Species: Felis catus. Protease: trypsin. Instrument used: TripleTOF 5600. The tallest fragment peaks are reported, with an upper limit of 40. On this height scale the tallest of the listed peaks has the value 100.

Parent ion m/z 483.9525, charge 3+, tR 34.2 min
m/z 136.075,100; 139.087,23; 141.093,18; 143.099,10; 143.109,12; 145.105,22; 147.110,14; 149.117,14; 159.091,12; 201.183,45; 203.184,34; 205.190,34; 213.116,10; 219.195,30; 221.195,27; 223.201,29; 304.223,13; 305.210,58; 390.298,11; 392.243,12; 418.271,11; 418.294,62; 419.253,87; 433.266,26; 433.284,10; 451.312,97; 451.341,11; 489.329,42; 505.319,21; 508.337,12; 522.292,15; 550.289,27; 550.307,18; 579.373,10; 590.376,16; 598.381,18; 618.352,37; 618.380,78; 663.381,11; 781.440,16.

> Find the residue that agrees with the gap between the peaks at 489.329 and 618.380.
Gap 129.051: glutamate (E), residue mass 129.043.

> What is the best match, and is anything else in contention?
(+304.21)-IAEYAFK(+304.21)
Posterior probability: 0.99

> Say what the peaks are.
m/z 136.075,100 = imm Y; 139.087,23 = none; 141.093,18 = none; 143.099,10 = none; 143.109,12 = none; 145.105,22 = none; 147.110,14 = none; 149.117,14 = none; 159.091,12 = none; 201.183,45 = none; 203.184,34 = none; 205.190,34 = none; 213.116,10 = none; 219.195,30 = none; 221.195,27 = none; 223.201,29 = none; 304.223,13 = none; 305.210,58 = whole tag; 390.298,11 = a1+; 392.243,12 = none; 418.271,11 = none; 418.294,62 = b1+; 419.253,87 = none; 433.266,26 = none; 433.284,10 = none; 451.312,97 = y1+; 451.341,11 = none; 489.329,42 = b2+; 505.319,21 = none; 508.337,12 = none; 522.292,15 = none; 550.289,27 = none; 550.307,18 = none; 579.373,10 = none; 590.376,16 = a3+; 598.381,18 = y2+; 618.352,37 = none; 618.380,78 = b3+; 663.381,11 = none; 781.440,16 = b4+.

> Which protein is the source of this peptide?
Isocitrate dehydrogenase [NAD] subunit, mitochondrial (IDH3G, A0ABI7VT04), residues 198 to 204.

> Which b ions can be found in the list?
b1, b2, b3 and b4.

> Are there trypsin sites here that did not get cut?
Zero missed sites.